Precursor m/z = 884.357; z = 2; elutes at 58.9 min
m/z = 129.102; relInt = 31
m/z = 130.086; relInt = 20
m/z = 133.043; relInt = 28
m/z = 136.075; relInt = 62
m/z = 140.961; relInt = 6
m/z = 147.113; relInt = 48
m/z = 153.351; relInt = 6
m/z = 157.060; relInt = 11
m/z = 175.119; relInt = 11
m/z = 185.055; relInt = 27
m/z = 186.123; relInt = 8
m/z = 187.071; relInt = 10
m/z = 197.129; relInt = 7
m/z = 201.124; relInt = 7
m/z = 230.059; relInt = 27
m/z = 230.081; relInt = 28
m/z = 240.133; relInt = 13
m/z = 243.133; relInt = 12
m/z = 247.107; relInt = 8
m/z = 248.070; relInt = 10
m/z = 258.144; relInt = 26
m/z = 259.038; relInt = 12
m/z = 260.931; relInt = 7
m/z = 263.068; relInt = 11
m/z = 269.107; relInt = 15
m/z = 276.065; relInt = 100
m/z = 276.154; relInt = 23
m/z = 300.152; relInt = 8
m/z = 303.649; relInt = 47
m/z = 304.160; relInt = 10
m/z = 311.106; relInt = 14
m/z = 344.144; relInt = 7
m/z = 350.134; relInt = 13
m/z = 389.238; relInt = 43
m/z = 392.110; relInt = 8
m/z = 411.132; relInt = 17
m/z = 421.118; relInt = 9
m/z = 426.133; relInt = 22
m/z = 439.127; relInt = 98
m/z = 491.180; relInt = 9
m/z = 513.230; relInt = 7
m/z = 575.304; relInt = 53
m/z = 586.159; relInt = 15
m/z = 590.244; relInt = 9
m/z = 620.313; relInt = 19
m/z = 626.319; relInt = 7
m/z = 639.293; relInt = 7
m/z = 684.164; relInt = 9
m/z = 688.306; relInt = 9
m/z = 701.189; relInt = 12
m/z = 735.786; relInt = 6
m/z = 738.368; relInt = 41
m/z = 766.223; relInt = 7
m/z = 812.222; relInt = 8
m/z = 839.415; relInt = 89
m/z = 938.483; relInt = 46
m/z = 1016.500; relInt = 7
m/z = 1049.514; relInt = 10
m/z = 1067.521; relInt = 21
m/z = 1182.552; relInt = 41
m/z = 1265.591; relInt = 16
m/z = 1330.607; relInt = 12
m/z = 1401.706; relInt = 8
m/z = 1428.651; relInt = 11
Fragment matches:
y1 +K 147.11
y2 +E 276.15
y3 +L 389.24
y5 +GE 575.30
y6 +Y 738.37
y7 +T 839.42
y8 +V 938.48
y9 +E 1067.52
y10 +D 1182.55
b2 +C(+57.02)D 276.07
b3 +Y 439.13
b4 +M(+15.99) 586.16
b5 +D 701.19
y1-H2O 129.10
y1-NH3 130.09
y2-H2O 258.14
y9-H2O 1049.51
y11-CH4SO 1265.59
y12-CH4SO 1428.65
b3-H2O 421.12
b6-H2O 812.22
a1 133.04
a2 248.07
a3 411.13
internal GE 187.07
internal VT 201.12
internal EL 243.13
internal M(+15.99)D 263.07
internal YM(+15.99) 311.11
internal DEV 344.14
internal YGE 350.13
internal M(+15.99)DE 392.11
internal DYM(+15.99) 426.13
internal M(+15.99)DEV 491.18
immonium Y 136.08
Best hit: C(+57.02)DYM(+15.99)DEVTYGELEK (prob. 0.99)
PTMs: carbamidomethylation on C1 and oxidation on M4
Molecular formula: C74H110N16O30S2
Theoretical neutral mass: 1766.7015 Da
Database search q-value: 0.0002
Protein: Heterogeneous nuclear ribonucleoprotein U-like protein 2 (HNRNPUL2, Q1KMD3)
Residues: 602-615
Measured neutral mass: 1766.699 Da
Residues the ladder does not order: C1-D2, G10-E11

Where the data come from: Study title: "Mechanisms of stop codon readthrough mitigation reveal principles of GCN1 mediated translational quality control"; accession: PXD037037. Organisms in this study: Caenorhabditis elegans and Homo sapiens. Enzymatic digestion was performed using trypsin. Spectra from Q Exactive HF, fragmentation method HCD.